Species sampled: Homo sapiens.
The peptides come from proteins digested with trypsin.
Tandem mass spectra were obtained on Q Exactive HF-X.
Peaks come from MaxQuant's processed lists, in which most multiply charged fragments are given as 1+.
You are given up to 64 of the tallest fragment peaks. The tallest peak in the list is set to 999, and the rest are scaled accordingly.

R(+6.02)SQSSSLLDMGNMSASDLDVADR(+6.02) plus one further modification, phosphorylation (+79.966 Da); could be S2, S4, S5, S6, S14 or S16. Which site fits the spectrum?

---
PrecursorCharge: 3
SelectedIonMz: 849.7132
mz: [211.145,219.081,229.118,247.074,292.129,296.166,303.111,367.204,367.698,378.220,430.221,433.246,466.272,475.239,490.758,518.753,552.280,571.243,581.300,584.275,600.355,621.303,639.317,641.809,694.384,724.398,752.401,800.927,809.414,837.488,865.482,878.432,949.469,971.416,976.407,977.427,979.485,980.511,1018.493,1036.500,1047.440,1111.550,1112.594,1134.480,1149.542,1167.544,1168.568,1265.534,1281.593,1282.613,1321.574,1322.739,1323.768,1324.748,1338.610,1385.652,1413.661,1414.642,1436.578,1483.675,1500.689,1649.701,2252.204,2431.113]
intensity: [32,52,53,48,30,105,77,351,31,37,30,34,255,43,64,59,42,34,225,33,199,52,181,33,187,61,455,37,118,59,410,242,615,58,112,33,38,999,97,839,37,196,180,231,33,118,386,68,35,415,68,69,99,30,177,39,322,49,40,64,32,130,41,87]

Fits S16, not S14: y8 at 976.407, y9 at 1047.440 and b14 at 1500.689. b7 at 752.401, b9 at 980.511 and b12 at 1282.613: consistent with S16, not with S6. b7 at 752.401, b9 at 980.511 and b12 at 1282.613: consistent with S16, not with S5. It sits on S16: R(+6.02)SQSSSLLDMGNMSAS(+79.97)DLDVADR(+6.02).

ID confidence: 99%
Identified fragments: 219.081 -> internal MS, 229.118 -> internal LD, 247.074 -> internal DM, 296.166 -> y2, 303.111 -> internal MGN, 367.204 -> y3, 367.698 -> b7-H2O++, 378.220 -> b3, 433.246 -> b8++, 466.272 -> y4, 475.239 -> y9-H3PO4++, 490.758 -> b9++, 518.753 -> y10-H3PO4++, 552.280 -> b5, 581.300 -> y5, 584.275 -> y11-H3PO4++, 621.303 -> b6-H2O, 639.317 -> b6, 641.809 -> b12++, 694.384 -> y6, 752.401 -> b7, 809.414 -> y7, 837.488 -> a8, 865.482 -> b8, 878.432 -> y8-H3PO4, 949.469 -> y9-H3PO4, 976.407 -> y8, 980.511 -> b9, 1036.500 -> y10-H3PO4, 1047.440 -> y9, 1111.550 -> b10, 1134.480 -> y10, 1167.544 -> y11-H3PO4, 1168.568 -> b11, 1281.593 -> y12-H3PO4, 1282.613 -> b12, 1338.610 -> y13-H3PO4, 1413.661 -> b13, 1436.578 -> y13, 1483.675 -> b14-NH3, 1500.689 -> b14